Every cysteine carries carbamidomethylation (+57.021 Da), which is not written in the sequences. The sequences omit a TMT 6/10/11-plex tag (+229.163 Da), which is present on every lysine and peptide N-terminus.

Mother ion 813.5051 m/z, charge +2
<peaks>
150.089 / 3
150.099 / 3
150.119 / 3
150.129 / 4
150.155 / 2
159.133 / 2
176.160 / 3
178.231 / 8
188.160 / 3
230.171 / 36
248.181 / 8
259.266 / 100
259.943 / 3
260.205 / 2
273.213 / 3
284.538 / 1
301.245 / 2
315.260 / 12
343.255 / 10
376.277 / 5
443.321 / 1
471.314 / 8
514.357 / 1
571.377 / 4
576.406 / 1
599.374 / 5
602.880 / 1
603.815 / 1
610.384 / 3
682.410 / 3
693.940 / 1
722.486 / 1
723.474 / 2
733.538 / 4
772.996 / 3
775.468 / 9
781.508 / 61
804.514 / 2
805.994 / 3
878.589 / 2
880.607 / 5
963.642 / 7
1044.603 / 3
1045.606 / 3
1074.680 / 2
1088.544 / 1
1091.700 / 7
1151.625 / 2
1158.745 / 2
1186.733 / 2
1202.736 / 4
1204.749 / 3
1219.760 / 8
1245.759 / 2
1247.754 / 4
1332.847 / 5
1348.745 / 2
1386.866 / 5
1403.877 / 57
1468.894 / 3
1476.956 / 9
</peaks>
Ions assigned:
230.17  tag ion
315.26  a1
343.26  b1
376.28  y1
443.32  a2
471.31  b2
571.38  a3
599.37  b3
682.41  b4-CH4SO
733.54  y2
781.51  precursor-CH4SO 2+
880.61  y3
963.64  y4-CH4SO
1091.70  y5-CH4SO
1186.73  b6-CH4SO
1219.76  y6-CH4SO
Ranking:
1. IQQM[Oxidation]FKK, probable
Formula: C66[13C]12H131N14[15N]3O17S | Mass error: +0.8 ppm | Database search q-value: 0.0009 | From protein: Uncharacterized spore protein YtfJ (ytfJ, O34806) | Protein positions: 126-132 | Taxon: Bacillus subtilis | Neutral mass: 1624.996 Da | Residues the ladder does not order: none

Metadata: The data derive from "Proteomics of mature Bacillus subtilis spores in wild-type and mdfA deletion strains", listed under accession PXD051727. The sample was taken from Bacillus subtilis PY79. Sample conditions: strain: PY79; material: mature spores; extract: high pH reversed-phase peptide fraction; fraction: 8. Enzyme used for proteolysis: trypsin. Instrument for these spectra: Orbitrap Fusion.